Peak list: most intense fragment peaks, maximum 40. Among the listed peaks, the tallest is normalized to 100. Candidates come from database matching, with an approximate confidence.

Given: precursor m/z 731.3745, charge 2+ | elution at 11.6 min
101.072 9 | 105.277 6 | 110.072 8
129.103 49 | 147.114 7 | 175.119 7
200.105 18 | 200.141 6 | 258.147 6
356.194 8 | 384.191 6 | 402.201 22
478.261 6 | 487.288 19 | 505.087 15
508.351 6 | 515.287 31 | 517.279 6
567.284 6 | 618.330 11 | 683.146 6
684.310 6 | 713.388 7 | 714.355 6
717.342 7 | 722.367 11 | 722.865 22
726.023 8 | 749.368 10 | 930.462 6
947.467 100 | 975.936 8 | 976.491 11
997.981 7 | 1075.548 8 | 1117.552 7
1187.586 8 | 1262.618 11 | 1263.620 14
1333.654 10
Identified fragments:
y1 147.114
y5 517.279
y6 618.330
y7 749.368
y9 947.467
y12 1262.618
y13 1333.654
b2 200.141
b4 402.201
b5 515.287
b7 713.388
b12 1187.586
y1-H2O 129.103
y2-NH3 258.147
b4-H2O 384.191
parent-H2O++ 722.367
parent-NH3++ 722.865
internal AQ 200.105
imm(Q) 101.072
y12 isotope 1263.620
Peptide call: KASDIPTMTGNAQK
Estimated confidence: 99%
Close rivals: none found
Mods: none
Monoisotopic mass: 1460.7293 Da
Backbone bonds with an ion: 9 of 13
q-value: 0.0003
Precursor neutral mass: 1460.734 Da
Stretches of unproven order: S3-D4, P6-T7, G10-A12

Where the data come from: Conditions of this sample: material: cells; genotype: wild type; treatment: electron donor: ethanol; dose: 20 mM; medium: sulfate basal medium with cobalt and vitamin B12; time: mid-exponential phase. Digest: trypsin. The fragmentation method was HCD, and the measurements were made on Orbitrap Exploris 480.